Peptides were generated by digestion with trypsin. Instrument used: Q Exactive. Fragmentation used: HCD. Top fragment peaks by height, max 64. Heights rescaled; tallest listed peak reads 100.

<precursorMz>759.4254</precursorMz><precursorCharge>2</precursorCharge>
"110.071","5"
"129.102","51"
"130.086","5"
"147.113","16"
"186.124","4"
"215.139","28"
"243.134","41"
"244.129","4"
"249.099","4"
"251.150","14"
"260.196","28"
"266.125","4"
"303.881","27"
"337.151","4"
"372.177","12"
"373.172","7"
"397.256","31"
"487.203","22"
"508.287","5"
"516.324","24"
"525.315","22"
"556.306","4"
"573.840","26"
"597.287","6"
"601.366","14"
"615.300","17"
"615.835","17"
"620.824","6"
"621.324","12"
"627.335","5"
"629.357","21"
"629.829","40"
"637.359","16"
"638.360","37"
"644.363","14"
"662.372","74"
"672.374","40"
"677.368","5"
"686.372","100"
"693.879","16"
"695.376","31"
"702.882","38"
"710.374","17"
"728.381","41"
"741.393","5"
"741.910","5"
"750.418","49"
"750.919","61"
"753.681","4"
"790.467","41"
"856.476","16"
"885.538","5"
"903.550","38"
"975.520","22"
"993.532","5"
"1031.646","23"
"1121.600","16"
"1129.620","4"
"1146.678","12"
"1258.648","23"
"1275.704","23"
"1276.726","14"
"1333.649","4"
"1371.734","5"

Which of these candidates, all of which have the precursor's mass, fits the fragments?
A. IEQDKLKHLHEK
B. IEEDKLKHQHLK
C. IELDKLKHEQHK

B, which is IEEDKLKHQHLK. For the b and y ions, the match counts are 7 for A, 26 for B and 7 for C.

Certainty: 99%
Peaks accounted for:
b11++ 686.37
y5 662.37
precursor-H2O++ 13C 750.92
y1-H2O 129.10
precursor-H2O++ 750.42
b2 243.13
b6 728.38
y6 790.47
b10++ 629.83
y11++ 702.88
y7 903.55
y10++ 638.36
y3 397.26
a2 215.14
y2 260.20
y9++ 573.84
y8++ 516.32
y8 1031.65
y10 1275.70
b10 1258.65
b8-H2O 975.52
b4 487.20
y4 525.32
y10-H2O++ 629.36
b6-H2O 710.37
b5 615.30
y11-H2O++ 693.88
b9 1121.60
y1 147.11
b7 856.48
int. HL 251.15
b3 372.18
y9 1146.68
int. EDK 373.17
b5-H2O 597.29
b10-H2O++ 620.82
imm. H 110.07
b11 1371.73
y4-NH3 508.29
y1-NH3 130.09
b11-H2O++ 677.37
b8 993.53
int. HQ 266.13
int. DK 244.13